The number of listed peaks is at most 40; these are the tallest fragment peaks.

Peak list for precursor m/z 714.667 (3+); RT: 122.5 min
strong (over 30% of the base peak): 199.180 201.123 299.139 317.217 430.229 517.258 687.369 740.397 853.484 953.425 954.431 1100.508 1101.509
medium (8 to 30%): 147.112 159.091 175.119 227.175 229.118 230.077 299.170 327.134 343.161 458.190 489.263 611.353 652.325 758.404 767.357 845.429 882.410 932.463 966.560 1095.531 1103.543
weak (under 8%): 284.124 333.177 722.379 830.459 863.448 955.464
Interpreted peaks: 147.112 -> y1 | 333.177 -> y3 | 430.229 -> y4 | 517.258 -> y5 | 687.369 -> y7 | 758.404 -> y8 | 845.429 -> y9 | 932.463 -> y10 | 1095.531 -> y11 | 229.118 -> b2 | 343.161 -> b3 | 458.190 -> b4 | 740.397 -> y8-18 | 882.410 -> b8-18 | 201.123 -> a2 | 199.180 -> internal LI-28 | 227.175 -> internal LI | 230.077 -> internal ND | 284.124 -> internal PGE
Proposed peptides:
* DLNDLIDTM(+15.99)YSSAGLSPGEK, probability 0.99
PTMs: oxidation on M9
Calculated monoisotopic mass: 2140.9834 Da
Matched intensity: 50%
Bonds covered: 12 of 19
Neutral mass: 2140.979 Da
Order not shown by the fragments: D1-L2, L5-M9, G14-L15, G18-E19

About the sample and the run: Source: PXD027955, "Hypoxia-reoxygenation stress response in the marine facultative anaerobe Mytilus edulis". Sample origin: Mytilus edulis. Sample conditions: material: digestive gland mitochondria; extract: phosphoprotein enrichment; treatment: normoxic control. Digestion protease: trypsin. Tandem mass spectra were obtained on Q Exactive.